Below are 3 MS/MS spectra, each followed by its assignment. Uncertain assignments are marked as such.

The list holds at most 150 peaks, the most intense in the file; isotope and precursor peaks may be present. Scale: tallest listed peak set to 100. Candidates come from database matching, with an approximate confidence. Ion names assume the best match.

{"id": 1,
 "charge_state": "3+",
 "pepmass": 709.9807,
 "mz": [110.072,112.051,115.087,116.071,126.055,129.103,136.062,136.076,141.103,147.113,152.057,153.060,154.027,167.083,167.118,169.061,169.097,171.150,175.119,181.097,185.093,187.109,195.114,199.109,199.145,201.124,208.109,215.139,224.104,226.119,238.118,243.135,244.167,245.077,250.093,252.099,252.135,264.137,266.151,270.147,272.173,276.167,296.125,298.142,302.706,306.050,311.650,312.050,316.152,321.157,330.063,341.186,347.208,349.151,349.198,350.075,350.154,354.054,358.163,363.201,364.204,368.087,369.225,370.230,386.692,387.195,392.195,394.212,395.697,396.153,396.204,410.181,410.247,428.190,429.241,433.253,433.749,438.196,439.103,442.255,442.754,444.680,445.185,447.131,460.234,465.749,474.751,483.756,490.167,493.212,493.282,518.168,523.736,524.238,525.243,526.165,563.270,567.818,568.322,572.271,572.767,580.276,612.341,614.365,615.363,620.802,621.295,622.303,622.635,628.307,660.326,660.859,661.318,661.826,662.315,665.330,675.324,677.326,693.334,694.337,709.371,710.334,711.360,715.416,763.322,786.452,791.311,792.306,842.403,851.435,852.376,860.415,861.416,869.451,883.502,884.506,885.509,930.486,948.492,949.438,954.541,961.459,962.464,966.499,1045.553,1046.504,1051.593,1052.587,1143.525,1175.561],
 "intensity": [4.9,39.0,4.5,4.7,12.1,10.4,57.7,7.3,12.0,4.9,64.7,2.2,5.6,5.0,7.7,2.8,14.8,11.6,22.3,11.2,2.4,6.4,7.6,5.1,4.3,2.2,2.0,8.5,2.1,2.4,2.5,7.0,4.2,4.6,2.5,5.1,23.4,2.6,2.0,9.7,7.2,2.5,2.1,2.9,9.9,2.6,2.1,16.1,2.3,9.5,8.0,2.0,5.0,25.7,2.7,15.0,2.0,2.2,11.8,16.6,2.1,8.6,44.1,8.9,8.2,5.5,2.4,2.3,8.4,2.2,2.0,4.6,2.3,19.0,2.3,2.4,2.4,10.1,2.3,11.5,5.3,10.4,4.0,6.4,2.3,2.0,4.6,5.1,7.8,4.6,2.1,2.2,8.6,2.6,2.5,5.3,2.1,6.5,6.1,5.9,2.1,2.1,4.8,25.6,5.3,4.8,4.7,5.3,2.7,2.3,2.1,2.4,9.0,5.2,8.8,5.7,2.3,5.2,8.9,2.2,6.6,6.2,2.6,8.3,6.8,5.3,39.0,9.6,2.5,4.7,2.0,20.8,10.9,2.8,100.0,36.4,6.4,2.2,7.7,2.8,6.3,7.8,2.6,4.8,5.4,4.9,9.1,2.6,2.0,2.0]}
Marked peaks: 175.119 = y1+ | 272.173 = y2+ | 369.225 = y3+ | 852.376 = y8+ | 523.736 = y10++ | 1143.525 = y11+ | 572.271 = y11++ | 620.802 = y12++ | 526.165 = b4+ | 791.311 = b7+ | 396.153 = b7++ | 444.680 = b8++ | 493.212 = b9++ | 270.147 = y5-H3PO4++ | 851.435 = y9-H3PO4+ | 948.492 = y10-H3PO4+ | 474.751 = y10-H3PO4++ | 1045.553 = y11-H3PO4+ | 563.270 = y11-H2O++ | 428.190 = b4-H3PO4+ | 622.303 = b6-H3PO4+ | 311.650 = b6-H3PO4++ | 693.334 = b7-H3PO4+ | 395.697 = b8-H3PO4++ | 677.326 = p-H3PO4+++ | 266.151 = int. PPA | 363.201 = int. PPAP | 364.204 = int. PPAP M+1 | 370.230 = y3+ M+1 | 445.185 = b8++ M+1 | 524.238 = y10++ M+1 | 694.337 = b7-H3PO4+ M+1
ID: DRSS(ph)PPAPPPPPSAGS(ph)TPPR - very low, 30% / DRSS(ph)PPAPPPPPS(ph)AGSTPPR - very low, 25% / DRSS(ph)PPAPPPPPSAGST(ph)PPR - very low, 25% / DRS(ph)SPPAPPPPPSAGS(ph)TPPR - very low, 5%
Protein's organism: Neurospora crassa; Neutral mass: 2126.920 Da

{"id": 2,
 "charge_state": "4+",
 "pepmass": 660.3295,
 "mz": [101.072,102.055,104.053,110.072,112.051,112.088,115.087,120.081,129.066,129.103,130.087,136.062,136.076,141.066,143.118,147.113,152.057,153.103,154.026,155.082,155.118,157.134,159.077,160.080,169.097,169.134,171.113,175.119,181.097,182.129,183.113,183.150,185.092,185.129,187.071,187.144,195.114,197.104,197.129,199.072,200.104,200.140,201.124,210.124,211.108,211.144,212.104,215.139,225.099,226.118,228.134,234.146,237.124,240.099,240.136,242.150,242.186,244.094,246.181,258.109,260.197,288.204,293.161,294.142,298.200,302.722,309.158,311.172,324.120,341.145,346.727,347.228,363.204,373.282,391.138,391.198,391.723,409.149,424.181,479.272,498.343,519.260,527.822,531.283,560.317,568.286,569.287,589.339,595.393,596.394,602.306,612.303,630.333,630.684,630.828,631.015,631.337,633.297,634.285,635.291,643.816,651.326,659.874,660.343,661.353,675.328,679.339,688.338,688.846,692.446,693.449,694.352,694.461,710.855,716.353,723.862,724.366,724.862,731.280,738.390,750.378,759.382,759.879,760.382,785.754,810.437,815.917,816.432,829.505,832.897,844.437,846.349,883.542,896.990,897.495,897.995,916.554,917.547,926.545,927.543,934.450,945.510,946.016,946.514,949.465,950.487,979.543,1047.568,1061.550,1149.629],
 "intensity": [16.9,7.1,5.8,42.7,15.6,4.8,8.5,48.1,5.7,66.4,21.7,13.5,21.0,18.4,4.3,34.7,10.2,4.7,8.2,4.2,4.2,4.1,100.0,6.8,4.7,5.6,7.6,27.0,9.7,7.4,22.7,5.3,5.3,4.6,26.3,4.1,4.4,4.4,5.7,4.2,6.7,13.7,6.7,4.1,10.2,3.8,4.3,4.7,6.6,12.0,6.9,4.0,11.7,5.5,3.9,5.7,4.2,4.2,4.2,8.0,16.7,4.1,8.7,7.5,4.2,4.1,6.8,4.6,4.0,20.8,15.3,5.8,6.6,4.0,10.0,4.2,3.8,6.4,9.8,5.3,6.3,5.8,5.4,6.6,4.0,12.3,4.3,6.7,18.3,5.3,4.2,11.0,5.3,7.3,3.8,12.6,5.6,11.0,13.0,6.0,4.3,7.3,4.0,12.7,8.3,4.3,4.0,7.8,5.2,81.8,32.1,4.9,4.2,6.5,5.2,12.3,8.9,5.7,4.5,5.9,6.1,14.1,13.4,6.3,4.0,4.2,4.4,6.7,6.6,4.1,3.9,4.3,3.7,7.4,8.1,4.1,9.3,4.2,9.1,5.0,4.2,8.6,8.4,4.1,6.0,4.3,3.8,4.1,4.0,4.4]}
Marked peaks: 147.113 = y1+ | 260.197 = y2+ | 373.282 = y3+ | 187.144 = y3++ | 979.543 = y9+ | 896.990 = y16++ | 945.510 = y17++ | 630.684 = y17+++ | 228.134 = b2+ | 409.149 = b3+ | 846.349 = b7+ | 129.103 = y1-H2O+ | 130.087 = y1-NH3+ | 242.186 = y2-H2O+ | 210.124 = b2-H2O+ | 211.108 = b2-NH3+ | 311.172 = b3-H3PO4+ | 391.138 = b3-H2O+ | 731.280 = b6-H2O+ | 101.072 = a1+ | 200.140 = a2+ | 102.055 = imm. E | 110.072 = imm. H | 112.088 = imm. R-NH3 | 136.076 = imm. Y | 631.015 = y17+++ M+1 | 897.495 = y16++ M+1 | 897.995 = y16++ M+2 | 946.016 = y17++ M+1 | 946.514 = y17++ M+2
ID: QVT(ph)PQDPPQRPPHTYETAAAILK - high, 90%
Precursor mass error: -2.4 ppm; Protein's organism: Neurospora crassa; Neutral mass: 2637.289 Da; Residues whose order the peaks leave open: Q1-V2, P4-D6, P8-T14, Y15-A20

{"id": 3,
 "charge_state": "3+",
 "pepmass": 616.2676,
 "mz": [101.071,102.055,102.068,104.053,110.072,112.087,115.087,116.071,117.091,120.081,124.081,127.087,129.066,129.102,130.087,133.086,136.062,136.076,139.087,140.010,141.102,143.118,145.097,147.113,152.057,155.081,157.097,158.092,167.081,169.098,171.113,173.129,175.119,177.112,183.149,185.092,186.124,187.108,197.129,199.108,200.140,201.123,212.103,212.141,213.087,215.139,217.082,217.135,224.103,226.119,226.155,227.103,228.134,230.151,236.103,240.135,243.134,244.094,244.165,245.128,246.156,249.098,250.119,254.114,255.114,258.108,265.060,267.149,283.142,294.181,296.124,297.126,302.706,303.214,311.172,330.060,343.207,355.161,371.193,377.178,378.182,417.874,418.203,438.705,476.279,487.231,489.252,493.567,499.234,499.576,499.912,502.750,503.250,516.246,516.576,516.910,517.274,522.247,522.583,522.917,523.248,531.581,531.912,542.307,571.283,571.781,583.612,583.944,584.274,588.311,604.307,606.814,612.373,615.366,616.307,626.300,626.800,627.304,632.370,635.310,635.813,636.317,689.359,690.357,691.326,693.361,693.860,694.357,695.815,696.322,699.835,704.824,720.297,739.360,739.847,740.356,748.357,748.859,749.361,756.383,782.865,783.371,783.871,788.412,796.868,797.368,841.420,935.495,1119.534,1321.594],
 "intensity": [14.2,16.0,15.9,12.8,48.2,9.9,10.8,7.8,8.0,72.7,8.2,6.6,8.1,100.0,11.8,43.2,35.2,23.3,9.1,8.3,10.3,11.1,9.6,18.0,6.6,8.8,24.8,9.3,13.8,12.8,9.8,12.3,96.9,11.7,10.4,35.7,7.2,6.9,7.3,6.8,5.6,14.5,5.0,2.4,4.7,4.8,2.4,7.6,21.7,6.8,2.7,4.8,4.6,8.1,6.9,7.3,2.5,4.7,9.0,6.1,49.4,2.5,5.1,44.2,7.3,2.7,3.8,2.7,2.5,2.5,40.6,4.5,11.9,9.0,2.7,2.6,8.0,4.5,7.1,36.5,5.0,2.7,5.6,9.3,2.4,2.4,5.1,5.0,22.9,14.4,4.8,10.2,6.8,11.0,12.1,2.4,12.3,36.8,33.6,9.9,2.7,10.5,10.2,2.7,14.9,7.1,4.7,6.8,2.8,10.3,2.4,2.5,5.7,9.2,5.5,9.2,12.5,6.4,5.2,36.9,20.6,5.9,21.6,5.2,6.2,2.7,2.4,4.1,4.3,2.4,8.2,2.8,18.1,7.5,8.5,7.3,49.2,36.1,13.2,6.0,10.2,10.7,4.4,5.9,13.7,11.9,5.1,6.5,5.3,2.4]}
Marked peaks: 175.119 = y1+ | 377.178 = y3+ | 720.297 = y6+ | 438.705 = y7++ | 502.750 = y8++ | 571.283 = y9++ | 635.310 = y10++ | 699.835 = y11++ | 748.357 = y12++ | 185.092 = b2+ | 158.092 = y1-NH3+ | 626.300 = y10-H2O++ | 626.800 = y10-NH3++ | 739.847 = y12-NH3++ | 782.865 = y13-H3PO4++ | 167.081 = b2-H2O+ | 254.114 = b3-H3PO4+ | 157.097 = a2+ | 583.612 = p-H3PO4+++ | 355.161 = int. PEQ | 101.071 = imm. Q | 102.055 = imm. E | 104.053 = imm. M | 110.072 = imm. H | 112.087 = imm. R-NH3 | 378.182 = y3+ M+1 | 503.250 = y8++ M+1 | 571.781 = y9++ M+1 | 583.944 = p-H3PO4+++ M+1 | 584.274 = p-H3PO4+++ M+2 | 627.304 = y10-NH3++ M+1 | 635.813 = y10++ M+1 | 636.317 = y10++ M+2 | 748.859 = y12++ M+1 | 749.361 = y12++ M+2 | 783.371 = y13-H3PO4++ M+1 | 783.871 = y13-H3PO4++ M+2
ID: SPS(ph)PEQHKRPMDSDR - high, 85% / S(ph)PSPEQHKRPMDSDR - very low, 10%
Precursor mass error: -1.0 ppm; Protein's organism: Neurospora crassa; Neutral mass: 1845.781 Da; Residues whose order the peaks leave open: S1-P2, P10-D12, S13-D14

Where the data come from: The sample is from Neurospora crassa. Sample conditions: strain: FGSC 2489; genotype: wild type; medium: Vogel's salts, pre-grown on 2% sucrose; treatment: D-glucose; dose: 2 mM; time: 2 minute; extract: IMAC phosphopeptide enrichment. Proteins were digested with trypsin. The instrument in this experiment was Q Exactive.